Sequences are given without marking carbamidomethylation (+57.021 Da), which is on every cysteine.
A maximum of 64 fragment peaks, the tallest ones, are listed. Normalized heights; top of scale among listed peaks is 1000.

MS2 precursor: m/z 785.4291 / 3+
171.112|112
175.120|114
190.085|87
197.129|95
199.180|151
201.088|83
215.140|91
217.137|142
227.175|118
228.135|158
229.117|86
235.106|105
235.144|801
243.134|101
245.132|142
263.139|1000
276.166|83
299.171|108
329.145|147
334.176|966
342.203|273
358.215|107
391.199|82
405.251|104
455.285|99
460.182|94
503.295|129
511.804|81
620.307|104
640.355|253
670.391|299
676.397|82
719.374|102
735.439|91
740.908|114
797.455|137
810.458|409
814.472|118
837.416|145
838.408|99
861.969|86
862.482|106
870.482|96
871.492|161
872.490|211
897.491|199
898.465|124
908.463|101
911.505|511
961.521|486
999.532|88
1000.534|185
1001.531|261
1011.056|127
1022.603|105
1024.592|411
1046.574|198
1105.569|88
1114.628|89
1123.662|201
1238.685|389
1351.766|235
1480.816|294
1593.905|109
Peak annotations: 175.12: y1, 276.17: y2, 503.30: y4, 640.36: y5, 810.46: y7, 911.51: y8, 1024.59: y9, 1123.66: y10, 1238.69: y11, 1351.77: y12, 676.40: y12^2+, 1480.82: y13, 740.91: y13^2+, 1593.91: y14, 797.46: y14^2+, 861.97: y15^2+, 897.49: y16^2+, 961.52: y18^2+, 1011.06: y19^2+, 1046.57: y20^2+, 263.14: b2, 334.18: b3, 245.13: b2-18, 235.14: a2, 171.11: int AV, 197.13: int LT-18, 201.09: int AE, 215.14: int LT, 228.14: int QV, 229.12: int LD, 235.11: int YA, 243.13: int EI, 299.17: int AVGA, 329.15: int GAAE, 391.20: int YAVG
Rank 1: VYAVGAAEIELDVLTGLHQVTR
Certainty: 0.99
Theoretical neutral mass: 2353.2642 Da; Intensity explained: 69%; Bonds covered: 17 of 21; Source protein: Indole-3-acetaldehyde oxidase (PSYICH_LOCUS9388, A0A9P0D117); Protein's organism: Psylliodes chrysocephalus; Observed mass: 2353.265 Da

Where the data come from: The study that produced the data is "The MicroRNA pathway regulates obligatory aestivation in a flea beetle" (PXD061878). Derived from Psylliodes chrysocephalus. Recorded for this sample: material: whole body, adult females (pool of 4). For digestion, trypsin was used. The fragmentation method was HCD, and the measurements were made on Q Exactive.